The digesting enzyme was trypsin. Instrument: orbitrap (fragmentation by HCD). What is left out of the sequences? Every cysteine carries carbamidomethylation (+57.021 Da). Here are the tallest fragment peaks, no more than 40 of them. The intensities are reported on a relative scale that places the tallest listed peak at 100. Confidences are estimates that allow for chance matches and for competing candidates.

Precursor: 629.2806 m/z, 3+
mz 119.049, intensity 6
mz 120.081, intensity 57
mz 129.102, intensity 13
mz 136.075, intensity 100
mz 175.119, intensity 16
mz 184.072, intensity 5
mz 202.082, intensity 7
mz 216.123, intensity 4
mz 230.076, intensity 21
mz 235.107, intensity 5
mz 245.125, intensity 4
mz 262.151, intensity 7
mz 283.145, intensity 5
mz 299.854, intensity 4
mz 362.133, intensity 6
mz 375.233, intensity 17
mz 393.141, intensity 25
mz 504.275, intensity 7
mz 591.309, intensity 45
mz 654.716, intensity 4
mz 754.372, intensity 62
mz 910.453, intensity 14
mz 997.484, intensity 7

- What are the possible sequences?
    NDYFSDFSGVYSQ(deam)ISR (confidence 99%)

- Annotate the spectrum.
  120.081: imm F, 136.075: imm Y, 175.119: y1, 202.082: a2, 230.076: b2, 235.107: int. FS, 245.125: y2-NH3, 262.151: y2, 375.233: y3, 393.141: b3, 504.275: y4, 591.309: y5, 754.372: y6, 910.453: y8, 997.484: y9

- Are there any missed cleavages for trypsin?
  It has none.

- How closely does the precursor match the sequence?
  The calculated m/z is 629.2795, so the error is +1.8 ppm.